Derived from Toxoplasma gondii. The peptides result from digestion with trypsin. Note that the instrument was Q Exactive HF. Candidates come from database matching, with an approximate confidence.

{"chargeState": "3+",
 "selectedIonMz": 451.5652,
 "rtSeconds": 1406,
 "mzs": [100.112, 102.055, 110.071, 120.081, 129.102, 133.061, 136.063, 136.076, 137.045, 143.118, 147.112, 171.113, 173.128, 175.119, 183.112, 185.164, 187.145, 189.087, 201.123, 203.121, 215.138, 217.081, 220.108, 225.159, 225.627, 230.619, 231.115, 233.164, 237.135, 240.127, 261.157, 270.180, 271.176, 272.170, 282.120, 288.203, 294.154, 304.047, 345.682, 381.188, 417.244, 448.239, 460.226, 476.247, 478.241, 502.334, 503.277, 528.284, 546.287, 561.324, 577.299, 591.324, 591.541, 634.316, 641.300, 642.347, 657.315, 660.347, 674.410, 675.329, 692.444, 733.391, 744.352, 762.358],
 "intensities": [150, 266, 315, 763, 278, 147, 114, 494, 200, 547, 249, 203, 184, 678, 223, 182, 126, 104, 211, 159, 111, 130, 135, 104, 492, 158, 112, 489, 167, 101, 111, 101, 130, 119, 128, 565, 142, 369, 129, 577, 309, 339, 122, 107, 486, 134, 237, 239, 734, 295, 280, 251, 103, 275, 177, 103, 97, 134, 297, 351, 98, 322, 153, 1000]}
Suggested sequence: VHGSPLSEEELR (0.99)
Modified residues: none | Elemental formula: C57H93N17O21 | Monoisotopic mass: 1351.6732 Da | Precursor mass error: +0.4 ppm | Share of listed intensity explained: 41% | Bond coverage: 10 of 11 | Protein match: Transketolase (TGME49_318310, S8F9G6) | Neutral mass: 1351.674 Da
Peaks accounted for:
| m/z | ion |
|---|---|
| 175.119 | y(1) |
| 288.203 | y(2) |
| 417.244 | y(3) |
| 546.287 | y(4) |
| 675.329 | y(5) |
| 762.358 | y(6) |
| 237.135 | b(2) |
| 294.154 | b(3) |
| 381.188 | b(4) |
| 478.241 | b(5) |
| 591.324 | b(6) |
| 271.176 | y(2)-NH3 |
| 657.315 | y(5)-H2O |
| 744.352 | y(6)-H2O |
| 460.226 | b(5)-H2O |
| 230.619 | b(5)-H2O++ |
| 660.347 | b(7)-H2O |
| 282.120 | internal-HGS |
| 102.055 | imm(E) |
| 110.071 | imm(H) |